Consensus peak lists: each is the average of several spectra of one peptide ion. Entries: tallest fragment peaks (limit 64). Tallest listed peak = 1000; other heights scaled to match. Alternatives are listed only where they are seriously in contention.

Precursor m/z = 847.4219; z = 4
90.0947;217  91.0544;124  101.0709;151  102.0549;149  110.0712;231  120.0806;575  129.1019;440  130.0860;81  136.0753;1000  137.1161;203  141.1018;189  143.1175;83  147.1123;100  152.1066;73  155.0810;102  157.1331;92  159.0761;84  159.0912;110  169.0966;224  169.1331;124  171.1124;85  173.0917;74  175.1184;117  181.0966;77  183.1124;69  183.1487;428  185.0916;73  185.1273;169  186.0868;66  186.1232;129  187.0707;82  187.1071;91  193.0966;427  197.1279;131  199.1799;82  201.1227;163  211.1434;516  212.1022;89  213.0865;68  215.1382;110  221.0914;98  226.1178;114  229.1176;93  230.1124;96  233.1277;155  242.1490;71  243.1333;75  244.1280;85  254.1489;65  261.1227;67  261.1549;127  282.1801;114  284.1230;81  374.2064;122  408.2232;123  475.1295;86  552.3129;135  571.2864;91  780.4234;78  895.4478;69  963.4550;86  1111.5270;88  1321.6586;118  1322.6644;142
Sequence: NLGVINGR[Label:13C(6)15N(4)]NYDDEDILK[Label:13C(6)15N(2)]YVDVGATYYFNK (0.60)
Fragment annotation:
  147.1123 y(1) +K
  261.1549 y(2) +N
  408.2232 y(3) +F
  571.2864 y(4) +Y
  963.4550 y(8)
  129.1019 y(1)-H2O
  130.0860 y(1)-NH3
  244.1280 y(2)-NH3
  212.1022 int(GAT-H2O)
  230.1124 int(GAT)
  475.1295 int(DDED)
  102.0549 immonium E
  120.0806 immonium F
  136.0753 immonium Y

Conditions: Sample origin: Escherichia coli. The method of fragmentation was HCD.